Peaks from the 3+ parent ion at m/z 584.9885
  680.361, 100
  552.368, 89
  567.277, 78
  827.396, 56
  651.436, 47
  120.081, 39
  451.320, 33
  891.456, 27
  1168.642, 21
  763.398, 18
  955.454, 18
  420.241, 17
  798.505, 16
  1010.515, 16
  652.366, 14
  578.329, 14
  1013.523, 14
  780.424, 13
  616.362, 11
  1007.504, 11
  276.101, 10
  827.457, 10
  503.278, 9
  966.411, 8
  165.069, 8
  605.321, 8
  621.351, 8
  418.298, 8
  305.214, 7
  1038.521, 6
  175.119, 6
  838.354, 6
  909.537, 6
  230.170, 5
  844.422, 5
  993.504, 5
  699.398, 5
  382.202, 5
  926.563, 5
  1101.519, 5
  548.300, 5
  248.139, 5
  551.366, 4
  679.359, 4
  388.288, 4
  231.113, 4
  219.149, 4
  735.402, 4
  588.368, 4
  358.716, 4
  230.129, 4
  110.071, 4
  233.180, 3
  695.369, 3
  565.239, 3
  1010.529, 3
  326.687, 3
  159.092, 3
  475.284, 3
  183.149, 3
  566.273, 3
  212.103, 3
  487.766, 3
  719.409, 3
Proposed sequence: (+304.21)-DM(+15.99)LM(+15.99)QFVTK(+304.21)
Confidence: 0.99
Not ruled out: none in contention
Mods: a TMTpro tag on the N-terminus, oxidation on M2, oxidation on M4 and a TMTpro tag on K9
Explained intensity: 70%
Backbone bonds with an ion: 8 of 8
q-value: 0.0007
Neutral mass: 1751.944 Da
Order not fixed by the main ion series: none
Matched peaks:
m/z 120.081: imm F
m/z 276.101: int(M(+15.99)Q)
m/z 305.214: cleaved tag
m/z 420.241: b1
m/z 451.320: y1
m/z 503.278: b2-CH4SO
m/z 552.368: y2
m/z 567.277: b2
m/z 616.362: b3-CH4SO
m/z 651.436: y3
m/z 652.366: a3
m/z 680.361: b3
m/z 763.398: b4-CH4SO
m/z 798.505: y4
m/z 827.396: b4
m/z 891.456: b5-CH4SO
m/z 909.537: y5-NH3
m/z 926.563: y5
m/z 955.454: b5
m/z 1038.521: b6-CH4SO

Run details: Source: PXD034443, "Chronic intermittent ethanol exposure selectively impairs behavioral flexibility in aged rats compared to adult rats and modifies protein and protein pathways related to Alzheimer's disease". The sample was obtained from Rattus norvegicus. Sample conditions: material: hippocampus; time: young adult (8 weeks old at start); tmt mix: ethanol gavage and water gavage rats; fraction: 7. Proteolytic enzyme: trypsin. Data were collected on Q Exactive HF.